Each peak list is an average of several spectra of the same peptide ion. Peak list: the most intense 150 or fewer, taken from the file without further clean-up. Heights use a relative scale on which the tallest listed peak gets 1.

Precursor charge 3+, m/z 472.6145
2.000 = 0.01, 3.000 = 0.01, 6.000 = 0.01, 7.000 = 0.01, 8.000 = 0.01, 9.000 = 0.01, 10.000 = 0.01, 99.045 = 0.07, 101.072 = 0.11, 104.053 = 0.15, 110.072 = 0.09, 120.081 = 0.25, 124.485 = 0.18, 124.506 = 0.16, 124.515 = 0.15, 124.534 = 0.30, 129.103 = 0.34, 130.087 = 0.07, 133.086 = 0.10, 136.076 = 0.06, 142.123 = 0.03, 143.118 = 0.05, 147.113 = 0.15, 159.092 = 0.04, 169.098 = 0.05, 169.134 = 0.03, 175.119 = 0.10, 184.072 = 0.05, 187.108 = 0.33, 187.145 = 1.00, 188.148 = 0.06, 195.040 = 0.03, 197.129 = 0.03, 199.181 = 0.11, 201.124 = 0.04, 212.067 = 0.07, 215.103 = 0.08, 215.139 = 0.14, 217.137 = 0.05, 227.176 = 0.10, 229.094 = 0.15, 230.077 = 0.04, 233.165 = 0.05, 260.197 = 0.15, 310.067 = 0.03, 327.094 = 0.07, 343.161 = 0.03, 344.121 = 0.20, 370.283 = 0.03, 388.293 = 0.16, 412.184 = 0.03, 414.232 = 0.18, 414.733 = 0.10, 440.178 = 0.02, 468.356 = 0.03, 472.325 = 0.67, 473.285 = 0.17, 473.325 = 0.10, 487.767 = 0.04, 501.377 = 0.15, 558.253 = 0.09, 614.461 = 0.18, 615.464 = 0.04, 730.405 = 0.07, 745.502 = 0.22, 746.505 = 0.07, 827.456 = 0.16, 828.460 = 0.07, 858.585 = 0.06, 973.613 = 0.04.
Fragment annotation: a2 at 187.145, y1-H2O at 129.103, y6 at 745.502, internal NND at 344.121, y5 at 614.461, y3 at 388.293, y4 at 501.377, y1 at 147.113, M immonium at 104.053, y2 at 260.197, b2 at 215.139, b5 at 558.253, y1-NH3 at 130.087, y6 M+1 at 746.505, y7 at 858.585, a2 M+1 at 188.148, y5 M+1 at 615.464, y8 at 973.613, internal LIKL at 468.356, b2-H2O at 197.129, internal NDI at 343.161, y3-H2O at 370.283
Likeliest peptide: TLNNDIMLIKLK
Confidence: 99%
Could also be: -
Theoretical neutral mass: 1414.8218 Da | Share of listed intensity explained: 43% | Residues the ladder does not order: T1-L2

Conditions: Species sampled: Escherichia coli. Fragmentation by HCD.